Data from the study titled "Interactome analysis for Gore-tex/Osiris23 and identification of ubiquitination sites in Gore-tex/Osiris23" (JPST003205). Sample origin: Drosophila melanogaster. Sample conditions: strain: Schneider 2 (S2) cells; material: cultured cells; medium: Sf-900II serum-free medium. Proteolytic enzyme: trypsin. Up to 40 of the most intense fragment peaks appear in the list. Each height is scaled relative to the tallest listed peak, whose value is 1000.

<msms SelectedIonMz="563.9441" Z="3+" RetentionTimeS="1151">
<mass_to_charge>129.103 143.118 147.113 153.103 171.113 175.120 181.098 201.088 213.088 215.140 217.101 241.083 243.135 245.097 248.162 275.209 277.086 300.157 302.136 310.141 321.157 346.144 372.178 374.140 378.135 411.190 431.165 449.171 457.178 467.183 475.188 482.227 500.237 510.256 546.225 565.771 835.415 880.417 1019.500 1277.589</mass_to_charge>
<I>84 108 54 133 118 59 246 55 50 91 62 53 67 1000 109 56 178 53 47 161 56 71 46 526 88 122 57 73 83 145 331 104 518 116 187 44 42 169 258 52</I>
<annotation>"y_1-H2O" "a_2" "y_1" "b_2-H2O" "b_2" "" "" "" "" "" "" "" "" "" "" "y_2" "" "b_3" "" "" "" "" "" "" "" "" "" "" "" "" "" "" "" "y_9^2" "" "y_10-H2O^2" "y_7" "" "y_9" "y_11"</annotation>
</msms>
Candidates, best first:
1. VAEIEEPSTQESDKK [99%]
Calculated monoisotopic mass: 1688.8105 Da | Precursor error: -0.0 ppm | Matched intensity: 19% | Bonds covered: 7 of 14 | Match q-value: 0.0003 | Protein match: Zinc finger protein indra (indra, Q8IRH5) | Organism: Drosophila melanogaster | Precursor neutral mass: 1688.810 Da | Order not shown by the fragments: V1-A2, P7-S8, T9-D13